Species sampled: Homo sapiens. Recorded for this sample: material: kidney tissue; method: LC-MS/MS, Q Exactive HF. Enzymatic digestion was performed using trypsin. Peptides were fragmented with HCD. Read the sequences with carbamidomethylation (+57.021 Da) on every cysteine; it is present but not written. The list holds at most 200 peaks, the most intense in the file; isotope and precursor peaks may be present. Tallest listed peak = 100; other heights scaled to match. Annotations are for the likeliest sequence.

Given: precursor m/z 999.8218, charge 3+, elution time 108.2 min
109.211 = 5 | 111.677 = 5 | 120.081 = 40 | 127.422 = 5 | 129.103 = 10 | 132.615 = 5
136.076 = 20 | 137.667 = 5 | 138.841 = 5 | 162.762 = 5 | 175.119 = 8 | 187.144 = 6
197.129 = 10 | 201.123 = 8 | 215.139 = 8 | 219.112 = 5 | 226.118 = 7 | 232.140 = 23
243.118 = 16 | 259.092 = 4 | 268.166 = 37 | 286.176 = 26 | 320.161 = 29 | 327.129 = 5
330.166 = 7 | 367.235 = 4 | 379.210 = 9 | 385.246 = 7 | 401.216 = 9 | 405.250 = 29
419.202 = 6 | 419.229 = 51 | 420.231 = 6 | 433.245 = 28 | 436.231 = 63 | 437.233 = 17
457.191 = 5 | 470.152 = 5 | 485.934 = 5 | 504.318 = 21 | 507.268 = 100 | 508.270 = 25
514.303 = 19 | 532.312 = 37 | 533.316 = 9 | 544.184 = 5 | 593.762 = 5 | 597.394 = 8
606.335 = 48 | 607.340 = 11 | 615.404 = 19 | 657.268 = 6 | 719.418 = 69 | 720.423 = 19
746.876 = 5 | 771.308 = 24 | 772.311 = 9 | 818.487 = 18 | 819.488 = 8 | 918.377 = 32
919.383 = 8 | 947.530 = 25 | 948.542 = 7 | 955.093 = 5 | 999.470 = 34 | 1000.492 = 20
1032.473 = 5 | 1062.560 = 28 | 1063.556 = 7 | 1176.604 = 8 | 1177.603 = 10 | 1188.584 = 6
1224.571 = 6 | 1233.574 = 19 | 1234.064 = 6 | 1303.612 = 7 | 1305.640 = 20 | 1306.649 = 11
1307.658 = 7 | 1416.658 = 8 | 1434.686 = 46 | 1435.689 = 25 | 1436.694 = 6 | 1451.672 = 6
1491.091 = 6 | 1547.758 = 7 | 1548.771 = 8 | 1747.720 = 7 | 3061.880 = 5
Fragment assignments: 175.119 = y1; 232.140 = y2; 379.210 = y3; 436.231 = y4; 507.268 = y5; 606.335 = y6; 719.418 = y7; 818.487 = y8; 947.530 = y9; 1062.560 = y10; 1176.604 = y11; 1305.640 = y12; 1434.686 = y13; 1547.758 = y14; 215.139 = b2; 286.176 = b3; 433.245 = b4; 532.312 = b5; 1188.584 = b11; 419.202 = y4-NH3; 1224.571 = y22-NH3 2+; 197.129 = b2-H2O; 268.166 = b3-H2O; 514.303 = b5-H2O; 187.144 = a2; 405.250 = a4; 504.318 = a5; 219.112 = internal AF; 259.092 = internal EE; 320.161 = internal TAF; 327.129 = internal PND; 419.229 = internal TAFV; 544.184 = internal PNDGC; 657.268 = internal PNDGCL; 120.081 = Imm-F; 420.231 = internal TAFV 13C; 437.233 = y4 13C; 508.270 = y5 13C; 533.316 = b5 13C; 607.340 = y6 13C; 720.423 = y7 13C; 819.488 = y8 13C; 1063.556 = y10 13C; 1177.603 = y11 13C; 1306.649 = y12 13C; 1307.658 = y12 13C2; 1435.689 = y13 13C; 1436.694 = y13 13C2; 1548.771 = y14 13C
Proposed sequence: ITAFVPNDGCLNFIEENDEVLVAGFGR via the M+1 peak - 0.80 / ITAFVPNDGCLN[Deamidated]FIEENDEVLVAGFGR - 0.05
Precursor neutral mass: 2996.444 Da (M+1 peak)